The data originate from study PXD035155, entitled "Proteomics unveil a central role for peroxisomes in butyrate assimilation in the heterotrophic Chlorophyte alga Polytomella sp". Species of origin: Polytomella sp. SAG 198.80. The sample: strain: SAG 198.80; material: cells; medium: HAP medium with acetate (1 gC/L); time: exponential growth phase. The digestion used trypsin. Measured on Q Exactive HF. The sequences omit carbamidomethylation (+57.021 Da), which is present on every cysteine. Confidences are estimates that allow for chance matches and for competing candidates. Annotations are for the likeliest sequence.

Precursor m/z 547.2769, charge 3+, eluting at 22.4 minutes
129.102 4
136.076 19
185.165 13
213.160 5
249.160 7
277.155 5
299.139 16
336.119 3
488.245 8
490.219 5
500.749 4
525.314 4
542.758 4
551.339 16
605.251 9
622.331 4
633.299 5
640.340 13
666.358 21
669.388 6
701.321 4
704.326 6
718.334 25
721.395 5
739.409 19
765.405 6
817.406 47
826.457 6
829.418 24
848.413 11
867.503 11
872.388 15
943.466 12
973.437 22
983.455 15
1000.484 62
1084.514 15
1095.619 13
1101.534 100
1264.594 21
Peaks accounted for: {"y1-H2O": 129.10, "immonium Y": 136.08, "a2": 185.17, "b2": 213.16, "y8^2+": 500.75, "y9-NH3^2+": 542.76, "y4": 551.34, "b5-H2O": 622.33, "b5": 640.34, "y5": 666.36, "y6": 829.42, "y7": 943.47, "y8-NH3": 983.46, "y8": 1000.48, "y9-NH3": 1084.51, "y9": 1101.53, "y10": 1264.59}
Putative peptide: LVYYTGNYDTFRK [99%]
PTMs: none; Calculated monoisotopic mass: 1638.8042 Da; Mass error: +2.8 ppm; Intensity explained: 58%; Protein: ABC transporter domain-containing protein (PPAR00522_LOCUS490, A0A7S0UP19)